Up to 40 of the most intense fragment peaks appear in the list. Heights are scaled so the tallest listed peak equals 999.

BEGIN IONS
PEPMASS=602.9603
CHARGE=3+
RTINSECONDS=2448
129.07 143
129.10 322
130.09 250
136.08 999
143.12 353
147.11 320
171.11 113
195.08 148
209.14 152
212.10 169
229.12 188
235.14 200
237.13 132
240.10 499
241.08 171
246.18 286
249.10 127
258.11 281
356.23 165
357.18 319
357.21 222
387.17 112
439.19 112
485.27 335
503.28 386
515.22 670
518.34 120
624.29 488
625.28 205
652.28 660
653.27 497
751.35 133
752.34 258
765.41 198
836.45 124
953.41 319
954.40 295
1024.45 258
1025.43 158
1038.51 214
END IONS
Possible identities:
  QEFQHVSDAYVEQVK (99%)
Error: +0.4 ppm
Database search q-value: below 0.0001
Organism: Priestia megaterium
Fragment annotation: y1-H2O+ at 129.10, y1-NH3+ at 130.09, imm. Y at 136.08, y1+ at 147.11, HV-CO internal at 209.14, VE internal at 229.12, HV internal at 237.13, b2-H2O+ at 240.10, b2-NH3+ at 241.08, y2+ at 246.18, b2+ at 258.11, y3-H2O+ at 356.23, VEQ internal at 357.18, y3-NH3+ at 357.21, b3-H2O+ at 387.17, HVSD internal at 439.19, y4-H2O+ at 485.27, y4+ at 503.28, b4-H2O+ at 515.22, b5-H2O+ at 652.28, b5-NH3+ at 653.27, b6-H2O+ at 751.35, b6-NH3+ at 752.34, y6+ at 765.41, y7+ at 836.45, b8-H2O+ at 953.41, b8-NH3+ at 954.40, b9-H2O+ at 1024.45, b9-NH3+ at 1025.43, y9+ at 1038.51

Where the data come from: The sample derives from Priestia megaterium NBRC 15308 = ATCC 14581. Digestion: trypsin. Measurements were performed with Q Exactive as the instrument.